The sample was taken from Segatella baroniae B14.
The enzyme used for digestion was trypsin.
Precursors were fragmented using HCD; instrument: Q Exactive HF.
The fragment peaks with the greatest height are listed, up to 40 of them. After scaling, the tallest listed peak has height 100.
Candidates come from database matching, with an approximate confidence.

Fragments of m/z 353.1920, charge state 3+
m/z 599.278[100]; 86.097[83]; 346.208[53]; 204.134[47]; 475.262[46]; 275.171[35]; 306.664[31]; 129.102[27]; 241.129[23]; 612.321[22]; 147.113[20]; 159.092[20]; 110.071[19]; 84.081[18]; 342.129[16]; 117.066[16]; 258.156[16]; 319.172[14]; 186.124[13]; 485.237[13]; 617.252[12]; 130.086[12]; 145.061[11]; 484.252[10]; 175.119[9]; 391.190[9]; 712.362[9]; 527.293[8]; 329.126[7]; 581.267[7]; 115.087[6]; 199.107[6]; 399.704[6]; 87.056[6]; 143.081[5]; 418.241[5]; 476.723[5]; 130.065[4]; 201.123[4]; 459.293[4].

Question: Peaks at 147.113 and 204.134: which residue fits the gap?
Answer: Observed difference: 57.021. Matching residue: glycine (G). Residue mass: 57.021.

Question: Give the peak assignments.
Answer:
y1 147.11
y2 204.13
y3 275.17
y4 346.21
y5 459.29
b2 258.16
b4 484.25
b5 599.28
b6 712.36
y1-H2O 129.10
y1-NH3 130.09
y2-H2O 186.12
b2-NH3 241.13
b5-H2O 581.27
internal-AA-CO 115.09
internal-AA 143.08
internal-PED 342.13
immonium K-NH3 84.08
immonium L/I 86.10

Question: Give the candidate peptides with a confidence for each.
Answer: TRPEDIAAGK (very strong, 99%)
Another precursor seems to contribute: SGNWHGVSGR, 3+, precursor 352.84. Ions: b2 145.06, y1 175.12, y3 319.17, y4 418.24, y5 475.26, y6 612.32